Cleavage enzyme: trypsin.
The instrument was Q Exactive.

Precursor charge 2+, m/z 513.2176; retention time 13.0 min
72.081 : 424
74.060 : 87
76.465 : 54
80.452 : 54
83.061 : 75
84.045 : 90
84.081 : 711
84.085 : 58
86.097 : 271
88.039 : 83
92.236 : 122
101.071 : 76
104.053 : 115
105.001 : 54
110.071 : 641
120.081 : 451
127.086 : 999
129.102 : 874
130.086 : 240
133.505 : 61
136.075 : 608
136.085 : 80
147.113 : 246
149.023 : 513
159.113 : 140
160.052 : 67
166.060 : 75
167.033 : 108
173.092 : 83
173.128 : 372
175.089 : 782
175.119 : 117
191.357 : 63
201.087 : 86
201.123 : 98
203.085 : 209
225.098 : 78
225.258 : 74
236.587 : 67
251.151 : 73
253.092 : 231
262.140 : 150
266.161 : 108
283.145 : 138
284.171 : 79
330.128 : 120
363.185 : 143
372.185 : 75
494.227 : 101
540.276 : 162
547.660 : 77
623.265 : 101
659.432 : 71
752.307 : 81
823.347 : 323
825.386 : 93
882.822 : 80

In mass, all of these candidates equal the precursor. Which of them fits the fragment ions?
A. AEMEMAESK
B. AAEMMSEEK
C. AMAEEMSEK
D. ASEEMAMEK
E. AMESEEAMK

(C)

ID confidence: 99%
What each peak is: 147.11 [y1], 363.19 [y3], 494.23 [y4], 623.27 [y5], 752.31 [y6], 823.35 [y7], 203.09 [b2], 129.10 [y1-H2O], 130.09 [y1-NH3], 175.09 [a2], 330.13 [internal AEE], 84.05 [Imm-E-H2O], 84.08 [Imm-K-NH3], 104.05 [Imm-M]